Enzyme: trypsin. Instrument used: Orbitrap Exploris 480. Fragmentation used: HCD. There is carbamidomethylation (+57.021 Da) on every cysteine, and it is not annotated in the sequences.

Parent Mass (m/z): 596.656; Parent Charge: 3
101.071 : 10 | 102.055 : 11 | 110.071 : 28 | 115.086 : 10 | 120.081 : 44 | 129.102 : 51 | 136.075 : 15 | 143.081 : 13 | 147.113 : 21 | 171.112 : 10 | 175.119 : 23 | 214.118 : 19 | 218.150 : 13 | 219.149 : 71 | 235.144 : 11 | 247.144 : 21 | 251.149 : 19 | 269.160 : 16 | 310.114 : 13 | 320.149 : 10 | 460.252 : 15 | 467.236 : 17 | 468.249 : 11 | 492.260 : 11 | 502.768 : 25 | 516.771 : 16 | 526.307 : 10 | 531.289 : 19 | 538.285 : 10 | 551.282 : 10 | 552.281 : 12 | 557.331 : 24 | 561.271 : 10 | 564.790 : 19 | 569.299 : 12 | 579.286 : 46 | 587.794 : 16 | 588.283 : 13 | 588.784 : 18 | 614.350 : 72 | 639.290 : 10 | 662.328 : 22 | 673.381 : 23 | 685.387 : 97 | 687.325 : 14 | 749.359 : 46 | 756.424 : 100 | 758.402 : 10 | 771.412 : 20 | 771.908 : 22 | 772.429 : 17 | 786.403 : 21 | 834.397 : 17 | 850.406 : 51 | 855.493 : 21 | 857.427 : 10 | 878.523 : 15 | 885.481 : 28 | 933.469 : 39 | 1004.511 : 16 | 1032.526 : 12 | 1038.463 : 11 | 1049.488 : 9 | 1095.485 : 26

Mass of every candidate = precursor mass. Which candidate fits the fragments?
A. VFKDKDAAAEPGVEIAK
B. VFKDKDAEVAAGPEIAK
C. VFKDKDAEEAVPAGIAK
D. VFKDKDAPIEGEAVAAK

B, sequence VFKDKDAEVAAGPEIAK.

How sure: 0.99
Peak identities: 102.055 is immonium E | 115.086 is internal-AA-CO | 120.081 is immonium F | 129.102 is y1-H2O | 143.081 is internal-AA | 147.113 is y1 | 171.112 is internal-VA | 218.150 is y2 | 219.149 is a2 | 247.144 is b2 | 467.236 is b8 2+ | 516.771 is b9 2+ | 557.331 is y5 | 614.350 is y6 | 685.387 is y7 | 756.424 is y8 | 771.412 is y15 2+ | 771.908 is y15 2+ iso1 | 855.493 is y9 | 933.469 is b8 | 1032.526 is b9